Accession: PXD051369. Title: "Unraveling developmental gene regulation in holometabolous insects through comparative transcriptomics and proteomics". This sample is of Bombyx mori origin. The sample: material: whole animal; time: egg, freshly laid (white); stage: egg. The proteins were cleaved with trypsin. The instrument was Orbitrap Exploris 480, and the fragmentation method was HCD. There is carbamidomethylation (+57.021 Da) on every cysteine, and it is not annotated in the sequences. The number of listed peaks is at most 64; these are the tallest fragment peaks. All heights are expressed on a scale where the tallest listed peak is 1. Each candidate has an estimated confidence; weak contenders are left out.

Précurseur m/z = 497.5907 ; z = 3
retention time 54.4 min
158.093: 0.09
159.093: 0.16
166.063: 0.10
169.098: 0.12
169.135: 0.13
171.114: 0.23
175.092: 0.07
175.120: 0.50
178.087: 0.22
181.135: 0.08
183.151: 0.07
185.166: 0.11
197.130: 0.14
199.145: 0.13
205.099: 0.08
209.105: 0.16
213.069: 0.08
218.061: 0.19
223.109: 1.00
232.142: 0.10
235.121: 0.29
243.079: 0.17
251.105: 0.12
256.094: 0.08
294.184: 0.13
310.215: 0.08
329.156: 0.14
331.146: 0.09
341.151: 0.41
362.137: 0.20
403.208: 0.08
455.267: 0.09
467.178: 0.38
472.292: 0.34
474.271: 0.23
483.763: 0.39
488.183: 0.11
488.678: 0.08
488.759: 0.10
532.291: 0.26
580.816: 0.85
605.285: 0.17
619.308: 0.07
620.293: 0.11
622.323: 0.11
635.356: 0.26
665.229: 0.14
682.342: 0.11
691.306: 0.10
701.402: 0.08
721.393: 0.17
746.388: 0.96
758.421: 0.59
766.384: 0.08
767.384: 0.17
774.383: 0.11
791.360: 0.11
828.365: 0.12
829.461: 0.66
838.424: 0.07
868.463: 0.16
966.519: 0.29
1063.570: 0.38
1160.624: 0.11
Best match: LGCPPHAGGGIGLER
Reliability: confident, 99%
Modifications: only the fixed ones; Molecular formula: C63H103N21O19S; Calculated monoisotopic mass: 1489.7460 Da; Precursor mass error: +2.9 ppm; Cleavages seen: 10 of 14; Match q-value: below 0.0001; Order not fixed by the main ion series: L1-G2, G12-E14
Explained peaks:
175.12	y1
474.27	y4
294.18	y5^2
701.40	y7
758.42	y8
829.46	y9
966.52	y10
483.76	y10^2
1063.57	y11
532.29	y11^2
1160.62	y12
580.82	y12^2
171.11	b2
331.15	b3
158.09	y1-NH3